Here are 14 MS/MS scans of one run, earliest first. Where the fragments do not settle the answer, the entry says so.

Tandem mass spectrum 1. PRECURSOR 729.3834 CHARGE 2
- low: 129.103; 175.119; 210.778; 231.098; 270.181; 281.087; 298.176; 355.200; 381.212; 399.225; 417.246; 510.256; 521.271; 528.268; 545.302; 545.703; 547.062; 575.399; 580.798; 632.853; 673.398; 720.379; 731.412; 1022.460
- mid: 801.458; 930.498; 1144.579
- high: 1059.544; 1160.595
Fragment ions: 175.119 [y1] | 417.246 [y3] | 545.302 [y4] | 673.398 [y5] | 801.458 [y6] | 930.498 [y7] | 1059.544 [y8] | 1160.595 [y9] | 580.798 [y9++] | 298.176 [b3] | 399.225 [b4] | 528.268 [b5] | 521.271 [b9++] | 381.212 [b4-H2O] | 510.256 [b5-H2O] | 270.181 [a3] | 720.379 [precursor-H2O++] | 231.098 [TE internal]
Candidate peptides:
#1 [Formyl]-VGLTEEQKQEIR	85%

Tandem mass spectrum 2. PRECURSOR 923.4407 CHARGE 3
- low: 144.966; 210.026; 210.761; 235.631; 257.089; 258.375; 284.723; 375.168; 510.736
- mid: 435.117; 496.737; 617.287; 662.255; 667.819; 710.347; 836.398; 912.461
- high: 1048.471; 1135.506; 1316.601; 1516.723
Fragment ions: 836.398 [y9] | 1048.471 [y11] | 1135.506 [y12] | 257.089 [b2] | 510.736 [b9++] | 617.287 [b11++] | 667.819 [b12++] | 1316.601 [b12-H2O] | 1516.723 [b14-H2O]
Candidate peptides:
#1 [Formyl]-NNLVGHHGYVNTVTVSPDGSLC[Carbamidomethyl]ASGGK	35%

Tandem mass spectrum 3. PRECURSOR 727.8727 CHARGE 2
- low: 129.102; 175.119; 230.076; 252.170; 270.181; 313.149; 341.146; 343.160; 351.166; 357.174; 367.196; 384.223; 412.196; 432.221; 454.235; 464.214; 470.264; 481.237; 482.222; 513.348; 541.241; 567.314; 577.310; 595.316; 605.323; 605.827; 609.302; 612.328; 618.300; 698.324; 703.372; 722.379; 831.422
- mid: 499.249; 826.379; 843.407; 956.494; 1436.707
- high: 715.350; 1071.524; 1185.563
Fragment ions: 175.119 [y1] | 432.221 [y3] | 618.300 [y4] | 715.350 [y5] | 843.407 [y6] | 956.494 [y7] | 1071.524 [y8] | 1185.563 [y9] | 270.181 [b2] | 384.223 [b3] | 499.249 [b4] | 612.328 [b5] | 698.324 [y5-NH3] | 826.379 [y6-NH3] | 252.170 [b2-H2O] | 367.196 [b3-NH3] | 481.237 [b4-H2O] | 482.222 [b4-NH3] | 722.379 [b6-H2O] | 230.076 [ND internal] | 343.160 [NDI internal] | 357.174 [DIQ internal] | 412.196 [QPW internal] | 541.241 [PWQE internal]
Candidate peptides:
#1 [Formyl]-LKNDIQPWQER	85%

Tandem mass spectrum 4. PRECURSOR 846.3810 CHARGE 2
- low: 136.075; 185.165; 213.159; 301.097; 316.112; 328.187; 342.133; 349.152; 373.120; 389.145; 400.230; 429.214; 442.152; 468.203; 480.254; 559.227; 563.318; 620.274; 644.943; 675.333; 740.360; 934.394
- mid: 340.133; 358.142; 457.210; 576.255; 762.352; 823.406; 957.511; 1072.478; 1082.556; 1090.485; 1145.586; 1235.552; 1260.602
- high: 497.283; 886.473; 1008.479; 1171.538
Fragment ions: 400.230 [y4] | 497.283 [y5] | 740.360 [y7] | 1072.478 [y10] | 1235.552 [y11] | 358.142 [b3] | 457.210 [b4] | 620.274 [b5] | 480.254 [y5-NH3] | 823.406 [y8-CH4SO] | 1008.479 [y10-CH4SO] | 340.133 [b3-H2O] | 429.214 [a4] | 349.152 [YGQ internal] | 136.075 [Y immonium]
Candidate peptides:
#1 C[Pyro-carbamidomethyl]TLVYGQM[Oxidation]NEPPGAR	40%

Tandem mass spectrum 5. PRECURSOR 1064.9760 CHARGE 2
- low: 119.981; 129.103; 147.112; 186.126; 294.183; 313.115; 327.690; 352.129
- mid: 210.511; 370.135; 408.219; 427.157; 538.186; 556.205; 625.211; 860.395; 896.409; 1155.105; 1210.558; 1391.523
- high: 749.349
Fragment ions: 147.112 [y1] | 294.183 [y2] | 408.219 [y3] | 749.349 [y6] | 896.409 [y7] | 1210.558 [y10] | 313.115 [b4] | 370.135 [b5] | 427.157 [b6] | 556.205 [b7] | 129.103 [y1-H2O] | 352.129 [b5-H2O] | 538.186 [b7-H2O] | 625.211 [b8-H2O]
Candidate peptides:
#1 GN[Ammonia-loss]GTGGESIYGEKFPDENFK	70%

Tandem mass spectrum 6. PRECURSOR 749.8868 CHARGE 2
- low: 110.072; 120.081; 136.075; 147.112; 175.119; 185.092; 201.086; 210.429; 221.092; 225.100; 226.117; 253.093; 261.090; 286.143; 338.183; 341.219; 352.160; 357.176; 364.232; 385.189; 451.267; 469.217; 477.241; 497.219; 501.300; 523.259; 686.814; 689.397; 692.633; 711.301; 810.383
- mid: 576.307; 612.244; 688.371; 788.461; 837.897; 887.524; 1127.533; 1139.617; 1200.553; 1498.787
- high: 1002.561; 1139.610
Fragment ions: 175.119 [y1] | 477.241 [y5] | 576.307 [y6] | 689.397 [y7] | 788.461 [y8] | 887.524 [y9] | 1002.561 [y10] | 1139.617 [y11] | 261.090 [b2] | 497.219 [b4] | 612.244 [b5] | 711.301 [b6] | 810.383 [b7] | 225.100 [HD-CO internal] | 253.093 [HD internal] | 338.183 [TVH internal] | 352.160 [VHD internal] | 110.072 [H immonium]
Candidate peptides:
#1 [Formyl]-MTVHDVVLVGGSTR	85%

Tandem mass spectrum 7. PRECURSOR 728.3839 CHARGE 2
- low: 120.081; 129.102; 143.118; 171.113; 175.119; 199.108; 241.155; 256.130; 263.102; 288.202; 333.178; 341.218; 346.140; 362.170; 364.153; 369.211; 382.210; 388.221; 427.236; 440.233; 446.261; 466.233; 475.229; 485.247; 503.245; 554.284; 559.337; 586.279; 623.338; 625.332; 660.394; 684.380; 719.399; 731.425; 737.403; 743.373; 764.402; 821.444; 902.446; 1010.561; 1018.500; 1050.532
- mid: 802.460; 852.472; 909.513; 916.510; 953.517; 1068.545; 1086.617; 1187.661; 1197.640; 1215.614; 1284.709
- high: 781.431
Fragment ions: 175.119 [y1] | 288.202 [y2] | 684.380 [y6] | 781.431 [y7] | 852.472 [y8] | 953.517 [y9] | 1068.545 [y10] | 1215.614 [y11] | 241.155 [b2] | 388.221 [b3] | 503.245 [b4] | 764.402 [y7-NH3] | 382.210 [y7-H2O++] | 1050.532 [y10-H2O] | 171.113 [PT-CO internal] | 199.108 [PT internal] | 256.130 [PTG internal] | 263.102 [FD internal] | 346.140 [FDT-H2O internal] | 362.170 [VFD internal] | 364.153 [FDT internal] | 120.081 [F immonium]
Candidate peptides:
#1 [Formyl]-IVFDTAPTGHTLR	85%

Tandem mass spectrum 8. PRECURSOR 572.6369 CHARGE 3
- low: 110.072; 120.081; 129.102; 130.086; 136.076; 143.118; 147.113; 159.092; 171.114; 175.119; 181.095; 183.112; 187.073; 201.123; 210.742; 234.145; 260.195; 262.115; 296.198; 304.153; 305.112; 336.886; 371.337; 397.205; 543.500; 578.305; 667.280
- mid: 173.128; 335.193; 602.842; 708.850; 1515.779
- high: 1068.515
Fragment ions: 147.113 [y1] | 234.145 [y2] | 335.193 [y3] | 602.842 [y10++] | 1515.779 [y13] | 201.123 [b2] | 397.205 [b4] | 129.102 [y1-H2O] | 130.086 [y1-NH3] | 159.092 [y3-H2O++] | 183.112 [b2-H2O] | 173.128 [a2] | 120.081 [F immonium]
Candidate peptides:
#1 SIVD[Dehydrated]DLRPEFNITSK	65%
#2 SIVDD[Dehydrated]LRPEFNITSK	25%
Positional isomers that this scan does not fully resolve.

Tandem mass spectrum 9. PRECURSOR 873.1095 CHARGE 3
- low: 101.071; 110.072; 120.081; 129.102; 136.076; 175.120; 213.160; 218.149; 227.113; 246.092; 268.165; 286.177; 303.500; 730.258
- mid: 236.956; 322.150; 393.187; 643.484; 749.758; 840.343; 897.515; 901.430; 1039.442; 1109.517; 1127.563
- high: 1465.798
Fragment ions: 218.149 [y2] | 897.515 [y10] | 1127.563 [y12] | 1465.798 [y15] | 322.150 [b3] | 393.187 [b4] | 840.343 [b9] | 1039.442 [b11] | 129.102 [y1-H2O] | 246.092 [MGG internal] | 101.071 [Q immonium] | 110.072 [H immonium]
Candidate peptides:
#1 [Formyl]-GVHAMGGMAAQIPIKDDPAANAAALAK	35%

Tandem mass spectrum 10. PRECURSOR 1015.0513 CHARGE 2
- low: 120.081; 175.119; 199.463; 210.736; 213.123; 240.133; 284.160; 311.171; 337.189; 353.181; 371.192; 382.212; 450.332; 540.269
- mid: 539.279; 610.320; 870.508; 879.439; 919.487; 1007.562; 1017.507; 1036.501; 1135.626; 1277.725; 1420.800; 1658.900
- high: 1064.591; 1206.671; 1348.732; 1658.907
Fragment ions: 175.119 [y1] | 870.508 [y8] | 1007.562 [y9] | 1064.591 [y10] | 1135.626 [y11] | 1206.671 [y12] | 1277.725 [y13] | 1348.732 [y14] | 1658.907 [y18] | 213.123 [b2] | 284.160 [b3] | 371.192 [b4] | 539.279 [b6] | 610.320 [b7] | 353.181 [b4-H2O] | 919.487 [b21-NH3++] | 240.133 [PAA internal] | 311.171 [PAAA internal]
Candidate peptides:
#1 [Formyl]-LAASPAAAAAAAGHGAVVQLQR	85%

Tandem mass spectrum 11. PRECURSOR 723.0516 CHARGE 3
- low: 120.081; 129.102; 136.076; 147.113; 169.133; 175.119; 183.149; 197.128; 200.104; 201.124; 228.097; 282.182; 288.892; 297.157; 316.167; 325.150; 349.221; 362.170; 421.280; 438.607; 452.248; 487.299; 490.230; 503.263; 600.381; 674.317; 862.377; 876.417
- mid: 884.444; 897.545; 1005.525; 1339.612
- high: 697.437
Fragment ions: 175.119 [y1] | 487.299 [y5] | 600.381 [y6] | 697.437 [y7] | 349.221 [y7++] | 897.545 [y9] | 490.230 [b4] | 674.317 [b6] | 884.444 [b8] | 1339.612 [b12-H2O] | 201.124 [SI internal] | 282.182 [PIA internal] | 120.081 [F immonium]
Candidate peptides:
#1 [Formyl]-GFEKPSPIQEESIPIALAGR	35%

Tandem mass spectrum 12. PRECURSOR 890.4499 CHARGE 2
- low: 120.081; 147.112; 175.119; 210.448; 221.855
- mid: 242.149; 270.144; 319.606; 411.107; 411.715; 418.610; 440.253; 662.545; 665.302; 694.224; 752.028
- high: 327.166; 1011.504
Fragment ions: 147.112 [y1] | 1011.504 [y9] | 270.144 [b3] | 327.166 [b4] | 440.253 [b5] | 242.149 [a3] | 120.081 [F immonium]
Candidate peptides:
#1 [Formyl]-AAVGLSELGFNTAC[Carbamidomethyl]ITK	40%

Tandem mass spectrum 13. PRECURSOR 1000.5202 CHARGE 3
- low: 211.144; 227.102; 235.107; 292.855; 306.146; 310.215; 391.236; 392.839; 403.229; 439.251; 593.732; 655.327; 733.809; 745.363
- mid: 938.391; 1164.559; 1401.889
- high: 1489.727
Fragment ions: 403.229 [y3] | 938.391 [y8] | 1164.559 [y10] | 1489.727 [y13] | 745.363 [y13++] | 235.107 [b2] | 306.146 [b3] | 211.144 [PI internal] | 227.102 [EP internal] | 439.251 [PIVE internal]
Candidate peptides:
#1 YAAIAQNAGLVPIVEPEVLLD[Dehydrated]GEHDIDR	15%
#2 YAAIAQNAGLVPIVEPEVLLDGEHD[Dehydrated]IDR	15%
Positional isomers that this scan does not fully resolve.

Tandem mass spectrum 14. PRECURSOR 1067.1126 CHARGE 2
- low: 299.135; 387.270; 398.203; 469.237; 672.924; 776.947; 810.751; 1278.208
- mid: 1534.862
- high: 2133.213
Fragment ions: 387.270 [y3] | 299.135 [b3] | 398.203 [b4] | 469.237 [b5] | 1534.862 [b15] | 2133.213 [precursor]
Candidate peptides:
#1 [Formyl]-AAQVALPAVFTAPIRPDIVR	40%

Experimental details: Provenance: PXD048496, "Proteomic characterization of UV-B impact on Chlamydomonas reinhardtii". The biological material was derived from Chlamydomonas reinhardtii. Experimental condition: material: cells, membrane-enriched pellet; treatment: UV-B; time: 16 h; medium: High Salt Medium. Proteolytic enzyme: trypsin. The data come from Q Exactive HF.